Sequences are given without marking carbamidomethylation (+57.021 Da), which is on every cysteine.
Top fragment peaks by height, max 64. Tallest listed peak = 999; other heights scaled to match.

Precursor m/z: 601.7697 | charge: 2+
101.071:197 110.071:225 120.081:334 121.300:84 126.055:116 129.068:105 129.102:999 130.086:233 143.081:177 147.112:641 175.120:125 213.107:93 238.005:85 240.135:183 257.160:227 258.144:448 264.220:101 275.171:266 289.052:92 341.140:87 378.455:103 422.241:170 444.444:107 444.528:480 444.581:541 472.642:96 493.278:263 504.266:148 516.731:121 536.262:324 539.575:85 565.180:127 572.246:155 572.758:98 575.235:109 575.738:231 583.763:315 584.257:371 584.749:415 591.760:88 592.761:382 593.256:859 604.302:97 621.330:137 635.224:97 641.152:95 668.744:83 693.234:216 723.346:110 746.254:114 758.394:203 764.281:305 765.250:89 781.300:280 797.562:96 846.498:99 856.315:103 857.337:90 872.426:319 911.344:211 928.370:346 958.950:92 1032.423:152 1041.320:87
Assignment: [Acetyl]-QCNHQAFQK
Estimated confidence: confident
Mods: acetylation on the N-terminus | Chemical formula: C50H75N17O16S | Theoretical neutral mass: 1201.5298 Da | Error: -4.1 ppm | Cleavages seen: 8 of 8 | Protein: ATP-dependent (S)-NAD(P)H-hydrate dehydratase (NAXD, Q8IW45) | Position in protein: 315-323 | Precursor neutral mass: 1201.525 Da | Stretches of unproven order: none
Matched peaks: imm. Q 101.071, imm. H 110.071, imm. F 120.081, y1-H2O 129.102, y1-NH3 130.086, a1 143.081, y1 147.112, y2-H2O 257.160, y2-NH3 258.144, y2 275.171, y3 422.241, y4 493.278, y8^2+ 516.731, b4-NH3 565.180, precursor-H2O^2+ 592.761, precursor-NH3^2+ 593.256, y5-NH3 604.302, y5 621.330, b5-NH3 693.234, y6 758.394, b6-NH3 764.281, b6 781.300, y7 872.426, b7-NH3 911.344, b7 928.370

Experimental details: Species of origin: Homo sapiens. Enzymatic digestion was performed using trypsin. Fragmented using HCD.